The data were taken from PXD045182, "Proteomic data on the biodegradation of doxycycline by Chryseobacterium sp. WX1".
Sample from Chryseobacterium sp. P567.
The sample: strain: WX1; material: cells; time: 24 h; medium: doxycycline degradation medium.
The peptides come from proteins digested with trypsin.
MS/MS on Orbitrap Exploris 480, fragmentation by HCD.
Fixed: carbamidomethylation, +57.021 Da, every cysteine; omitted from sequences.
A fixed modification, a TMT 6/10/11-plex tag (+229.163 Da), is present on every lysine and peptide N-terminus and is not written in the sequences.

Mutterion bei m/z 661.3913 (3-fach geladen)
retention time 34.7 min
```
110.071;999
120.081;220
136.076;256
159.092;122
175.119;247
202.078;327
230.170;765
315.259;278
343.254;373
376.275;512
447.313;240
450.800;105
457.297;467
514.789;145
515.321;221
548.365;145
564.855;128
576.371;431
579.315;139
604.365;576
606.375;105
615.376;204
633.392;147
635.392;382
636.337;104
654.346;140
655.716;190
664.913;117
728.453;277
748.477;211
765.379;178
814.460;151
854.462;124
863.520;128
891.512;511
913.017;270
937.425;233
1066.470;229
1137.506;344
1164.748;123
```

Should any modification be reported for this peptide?
No modification to report.

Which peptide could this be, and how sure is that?
KLAEEVTVWVHGR
Reliability: 0.99

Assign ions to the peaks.
- 110.071: immonium H
- 230.170: cleaved tag
- 175.119: y1
- 515.321: b5++
- 615.376: b7++
- 655.716: precursor-NH3+++
- 654.346: y5
- 564.855: b6++
- 854.462: y7
- 159.092: immonium W
- 664.913: b8++
- 450.800: b4++
- 606.375: b7-H2O++

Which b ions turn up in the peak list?
b4, b5, b6, b7 and b8.

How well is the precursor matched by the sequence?
The m/z calculates to 661.3911, so the error is +0.3 ppm.

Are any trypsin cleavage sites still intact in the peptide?
1 left uncut: after K1.